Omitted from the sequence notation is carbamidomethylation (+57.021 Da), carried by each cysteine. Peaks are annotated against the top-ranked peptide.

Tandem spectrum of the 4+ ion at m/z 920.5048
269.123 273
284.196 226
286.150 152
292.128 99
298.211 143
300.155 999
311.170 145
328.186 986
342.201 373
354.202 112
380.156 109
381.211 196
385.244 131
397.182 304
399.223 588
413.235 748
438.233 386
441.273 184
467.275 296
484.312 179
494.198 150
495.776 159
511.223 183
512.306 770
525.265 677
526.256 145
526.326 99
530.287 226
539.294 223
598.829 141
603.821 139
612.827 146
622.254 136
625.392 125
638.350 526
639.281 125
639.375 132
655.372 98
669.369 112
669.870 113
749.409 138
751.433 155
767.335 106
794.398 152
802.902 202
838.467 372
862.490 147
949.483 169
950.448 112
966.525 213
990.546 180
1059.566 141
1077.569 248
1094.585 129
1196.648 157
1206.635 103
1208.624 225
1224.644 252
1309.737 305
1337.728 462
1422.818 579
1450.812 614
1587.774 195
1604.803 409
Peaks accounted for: 269.123 (PGN internal); 292.128 (SGF internal); 298.211 (LAI internal); 300.155 (DLA internal); 311.170 (PVN internal); 328.186 (b3); 342.201 (LDL internal); 381.211 (y3); 397.182 (PGNQ internal); 413.235 (LDLA internal); 438.233 (y4); 441.273 (b4); 467.275 (PVNR internal); 484.312 (a5); 511.223 (PGNQN internal); 512.306 (b5); 525.265 (y5); 625.392 (b6); 638.350 (y6); 639.281 (PGNQNQ internal); 751.433 (y7); 794.398 (y15-NH3^2+); 802.902 (y15^2+); 838.467 (y8); 966.525 (y9); 1094.585 (y10); 1208.624 (y11); 1587.774 (y15-NH3); 1604.803 (y15)
Rank 1: VLDLAIPVNRPGQIQSFLLPGNQNQQSILSGFSK 0.90
Modifications: none | Molecular formula: C165H268N46O49 | Theoretical neutral mass: 3677.9893 Da | Precursor mass error: +0.2 ppm | Intensity explained: 58% | Bonds covered: 14 of 33 | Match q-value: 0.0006

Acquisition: Protein digestion was performed with trypsin. Dissociation method: HCD.